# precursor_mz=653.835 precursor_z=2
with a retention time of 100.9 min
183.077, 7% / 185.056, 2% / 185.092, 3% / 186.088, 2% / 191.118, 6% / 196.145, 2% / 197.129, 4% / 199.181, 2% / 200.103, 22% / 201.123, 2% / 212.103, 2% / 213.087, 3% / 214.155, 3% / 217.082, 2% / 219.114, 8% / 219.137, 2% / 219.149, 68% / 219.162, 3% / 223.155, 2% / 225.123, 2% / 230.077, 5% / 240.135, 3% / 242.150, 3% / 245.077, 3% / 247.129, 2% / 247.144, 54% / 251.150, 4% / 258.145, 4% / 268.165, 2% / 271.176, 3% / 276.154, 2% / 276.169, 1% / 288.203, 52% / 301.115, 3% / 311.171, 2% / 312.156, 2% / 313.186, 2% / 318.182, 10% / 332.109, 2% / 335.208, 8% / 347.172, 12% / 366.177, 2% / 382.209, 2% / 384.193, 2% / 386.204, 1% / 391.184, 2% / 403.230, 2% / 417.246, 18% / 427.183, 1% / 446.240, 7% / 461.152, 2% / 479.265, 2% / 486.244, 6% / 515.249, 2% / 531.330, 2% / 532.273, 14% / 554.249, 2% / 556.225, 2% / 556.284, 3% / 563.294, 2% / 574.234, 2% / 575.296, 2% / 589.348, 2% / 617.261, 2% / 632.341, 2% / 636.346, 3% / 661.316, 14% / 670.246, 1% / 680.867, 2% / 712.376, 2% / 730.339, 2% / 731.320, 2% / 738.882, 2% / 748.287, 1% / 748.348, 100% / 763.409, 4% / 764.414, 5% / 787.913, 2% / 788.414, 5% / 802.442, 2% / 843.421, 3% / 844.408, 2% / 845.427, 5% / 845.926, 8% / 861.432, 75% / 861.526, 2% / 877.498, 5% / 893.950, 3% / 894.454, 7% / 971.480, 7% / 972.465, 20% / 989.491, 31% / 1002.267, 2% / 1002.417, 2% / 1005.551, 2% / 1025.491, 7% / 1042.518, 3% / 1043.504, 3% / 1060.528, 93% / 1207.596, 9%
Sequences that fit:
  VFAQISEDELR, confident, 99%
Modifications: none; Elemental formula: C57H91N15O20; Cleavages seen: 9 of 10; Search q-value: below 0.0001; Protein: Rubrerythrin family protein (CT0830, Q8KE60); Location: 41-51
Annotation: internal FA-CO = 191.118, internal AQ = 200.103, internal IS = 201.123, internal QI-CO = 214.155, internal SE = 217.082, internal FA = 219.114, a2 = 219.149, internal QI = 242.150, internal ED = 245.077, b2 = 247.144, y2-NH3 = 271.176, y2 = 288.203, internal AQI = 313.186, b3 = 318.182, internal SED = 332.109, internal FAQ = 347.172, y3 = 417.246, b4 = 446.240, internal SEDE = 461.152, y8-H2O^2+ = 486.244, y4-NH3 = 515.249, y4 = 532.273, y5 = 661.316, y6-H2O = 730.339, y6-NH3 = 731.320, y6 = 748.348, y7-H2O = 843.421, y7-NH3 = 844.408, y7 = 861.432, y8-H2O = 971.480, y8-NH3 = 972.465, y8 = 989.491, y9-H2O = 1042.518, y9-NH3 = 1043.504, y9 = 1060.528, y10 = 1207.596

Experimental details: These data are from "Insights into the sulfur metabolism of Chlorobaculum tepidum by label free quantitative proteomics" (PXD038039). The analysed material came from Chlorobaculum tepidum TLS. Recorded for this sample: material: whole cell lysate; time: 40 hours post incubation. The protein sample was treated with trypsin for digestion. The data were collected using HCD fragmentation.